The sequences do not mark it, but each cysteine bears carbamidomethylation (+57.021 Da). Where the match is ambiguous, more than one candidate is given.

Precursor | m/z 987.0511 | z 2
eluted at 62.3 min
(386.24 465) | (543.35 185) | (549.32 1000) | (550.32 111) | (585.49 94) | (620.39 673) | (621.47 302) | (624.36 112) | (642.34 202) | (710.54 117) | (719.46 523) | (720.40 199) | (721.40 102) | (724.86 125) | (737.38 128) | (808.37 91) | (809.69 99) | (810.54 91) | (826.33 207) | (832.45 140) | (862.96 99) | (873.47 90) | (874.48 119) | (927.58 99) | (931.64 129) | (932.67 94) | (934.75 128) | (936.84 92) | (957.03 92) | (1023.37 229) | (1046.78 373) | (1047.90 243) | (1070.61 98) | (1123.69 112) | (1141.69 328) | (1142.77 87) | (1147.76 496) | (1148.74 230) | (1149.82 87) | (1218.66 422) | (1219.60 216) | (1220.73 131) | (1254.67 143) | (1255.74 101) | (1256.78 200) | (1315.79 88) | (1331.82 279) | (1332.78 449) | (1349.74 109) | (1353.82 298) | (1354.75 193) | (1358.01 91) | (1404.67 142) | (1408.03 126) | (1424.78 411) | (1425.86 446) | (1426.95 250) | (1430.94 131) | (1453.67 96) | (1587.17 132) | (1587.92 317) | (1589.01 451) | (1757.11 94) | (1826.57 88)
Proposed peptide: TELAQVLATDVLVAYPAAK [confident, 99%]
Chemical formula: C90H149N21O28
Precursor error: -0.2 ppm
Share of listed intensity explained: 68%
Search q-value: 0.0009
Protein match: Kelch repeat-containing protein (ACA1_233440, L8H3E5)
Residues: 108-126
Taxon: Acanthamoeba castellanii
Neutral mass: 1972.088 Da
Peak annotations: 386.24 (y4); 549.32 (y5); 620.39 (y6); 719.46 (y7); 832.45 (y8); 931.64 (y9); 1046.78 (y10); 1147.76 (y11); 1218.66 (y12); 1331.82 (y13); 1430.94 (y14); 936.84 (y18^2); 543.35 (b5); 642.34 (b6); 927.58 (b9); 1141.69 (b11); 1254.67 (b12); 1353.82 (b13); 1424.78 (b14); 1587.92 (b15); 624.36 (b6-18); 737.38 (b7-18); 1123.69 (b11-18); 550.32 (y5 isotope); 621.47 (y6 isotope); 720.40 (y7 isotope); 932.67 (y9 isotope); 1047.90 (y10 isotope); 1142.77 (b11 isotope); 1148.74 (y11 isotope); 1219.60 (y12 isotope); 1255.74 (b12 isotope); 1354.75 (b13 isotope); 1425.86 (b14 isotope)

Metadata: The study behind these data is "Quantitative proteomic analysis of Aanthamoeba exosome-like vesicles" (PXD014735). The sample was taken from Acanthamoeba castellanii. The protease used was trypsin. MS2 spectra: CID, acquired on LTQ Orbitrap. The fragment scans are low resolution (about ±0.5 m/z).